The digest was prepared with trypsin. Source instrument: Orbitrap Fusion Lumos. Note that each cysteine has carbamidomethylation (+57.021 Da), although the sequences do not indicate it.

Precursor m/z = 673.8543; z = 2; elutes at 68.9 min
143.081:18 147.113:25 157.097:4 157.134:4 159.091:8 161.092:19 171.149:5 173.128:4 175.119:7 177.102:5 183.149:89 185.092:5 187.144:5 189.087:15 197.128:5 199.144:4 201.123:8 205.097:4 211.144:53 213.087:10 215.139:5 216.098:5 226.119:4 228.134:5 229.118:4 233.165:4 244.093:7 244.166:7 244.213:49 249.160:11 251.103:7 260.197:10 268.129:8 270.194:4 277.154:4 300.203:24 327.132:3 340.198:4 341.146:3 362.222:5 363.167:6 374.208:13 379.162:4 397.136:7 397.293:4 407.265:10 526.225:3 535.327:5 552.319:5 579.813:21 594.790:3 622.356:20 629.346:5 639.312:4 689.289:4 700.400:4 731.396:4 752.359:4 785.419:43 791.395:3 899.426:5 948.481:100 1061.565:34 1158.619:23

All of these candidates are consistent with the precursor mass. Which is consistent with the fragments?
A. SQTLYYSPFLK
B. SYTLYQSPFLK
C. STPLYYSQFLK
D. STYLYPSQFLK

C.

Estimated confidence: secure
Peak identities: 147.113 y1, 161.092 a2, 183.149 internal-PL-28, 189.087 b2, 211.144 internal-PL, 216.098 internal-SQ, 249.160 internal-LY-28, 251.103 internal-YS, 260.197 y2, 268.129 b3-18, 277.154 internal-LY, 327.132 internal-YY, 363.167 internal-SQF, 374.208 internal-PLY, 379.162 internal-YSQ, 407.265 y3, 535.327 y4, 579.813 y9^2, 622.356 y5, 752.359 internal-PLYYSQ, 785.419 y6, 948.481 y7, 1061.565 y8, 1158.619 y9